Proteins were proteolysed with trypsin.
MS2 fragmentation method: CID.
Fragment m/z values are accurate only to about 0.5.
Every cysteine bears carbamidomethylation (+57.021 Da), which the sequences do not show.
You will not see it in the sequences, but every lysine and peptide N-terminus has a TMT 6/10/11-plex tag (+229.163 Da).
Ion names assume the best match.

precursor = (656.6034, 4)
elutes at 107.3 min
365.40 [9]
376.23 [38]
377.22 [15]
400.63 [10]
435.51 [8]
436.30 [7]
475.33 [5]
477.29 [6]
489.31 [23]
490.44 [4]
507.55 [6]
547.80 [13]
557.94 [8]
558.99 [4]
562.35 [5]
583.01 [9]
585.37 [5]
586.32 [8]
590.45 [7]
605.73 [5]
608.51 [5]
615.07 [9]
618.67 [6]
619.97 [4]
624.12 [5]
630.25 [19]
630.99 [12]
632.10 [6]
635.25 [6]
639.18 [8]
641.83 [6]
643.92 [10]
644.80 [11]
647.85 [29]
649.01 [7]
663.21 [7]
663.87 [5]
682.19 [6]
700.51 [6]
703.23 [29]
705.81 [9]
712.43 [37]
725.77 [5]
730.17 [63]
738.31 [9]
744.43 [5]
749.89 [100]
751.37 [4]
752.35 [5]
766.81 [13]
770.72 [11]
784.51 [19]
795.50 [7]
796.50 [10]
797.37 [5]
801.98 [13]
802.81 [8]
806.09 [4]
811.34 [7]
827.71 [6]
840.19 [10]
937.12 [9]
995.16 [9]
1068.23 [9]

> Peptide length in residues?
It has 18 residues.

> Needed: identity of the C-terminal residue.
Lysine, symbol K.

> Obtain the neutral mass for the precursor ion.
First m/z − 1.00728, then × 4: 2622.384 Da.

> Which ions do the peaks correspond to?
376.23 y(1) +K; 489.31 y(2) +I; 583.01 b(3) +HTD; 811.34 b(5) +LD; 557.94 b(7) 2+ +RF; 738.31 b(10) 2+ +FTI; 795.50 b(11) 2+ +N; 1068.23 b(16) 2+; 712.43 b(16) 3+; 749.89 b(17) 3+ +I; 490.44 y(2) isotope

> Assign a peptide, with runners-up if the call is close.
HTDLDRFFTINPEDGFIK
Match confidence: confident, 98%

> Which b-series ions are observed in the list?
b3, b5, b7, b10, b11, b16 and b17.

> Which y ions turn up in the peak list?
y1 and y2.

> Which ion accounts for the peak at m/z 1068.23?
The peak at m/z 1068.23 is b(16) 2+: the first 16 residues (HTDLDRFFTINPEDGF), charge 2+.